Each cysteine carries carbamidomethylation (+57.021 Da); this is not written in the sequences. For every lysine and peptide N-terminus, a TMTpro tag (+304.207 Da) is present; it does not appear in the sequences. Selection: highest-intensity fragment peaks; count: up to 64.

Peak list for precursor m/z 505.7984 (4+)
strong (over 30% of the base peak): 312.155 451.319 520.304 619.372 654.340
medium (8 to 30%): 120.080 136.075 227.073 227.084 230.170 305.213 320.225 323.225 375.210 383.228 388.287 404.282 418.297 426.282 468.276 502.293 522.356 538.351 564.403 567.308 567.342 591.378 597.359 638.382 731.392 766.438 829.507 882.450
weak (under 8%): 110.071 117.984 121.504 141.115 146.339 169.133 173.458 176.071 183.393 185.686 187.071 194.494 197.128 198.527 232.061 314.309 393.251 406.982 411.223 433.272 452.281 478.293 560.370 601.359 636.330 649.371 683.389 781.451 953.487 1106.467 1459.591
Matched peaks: 451.319 = y1, 522.356 = y2, 781.451 = y4, 433.272 = b2, 520.304 = b3, 619.372 = b4, 829.507 = b6, 502.293 = b3-H2O, 601.359 = b4-H2O, 591.378 = a4, 312.155 = internal-PVD, 411.223 = internal-PVDV, 305.213 = cleaved tag
Candidates, best first:
  GASVPIPVDVVCAK, 0.99
Elemental formula: C78[13C]14H156N18[15N]4O25S | Precursor mass error: -1.9 ppm | Share of listed intensity explained: 38% | Bond coverage: 7 of 13 | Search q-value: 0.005 | Residues the ladder does not order: G1-A2, P5-I6, P7-V10, V11-C12

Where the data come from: The proteins underwent trypsin digestion. Instrument: Orbitrap Exploris 480. Fragment m/z values are singly charged equivalents where a charge could be assigned, and as recorded otherwise.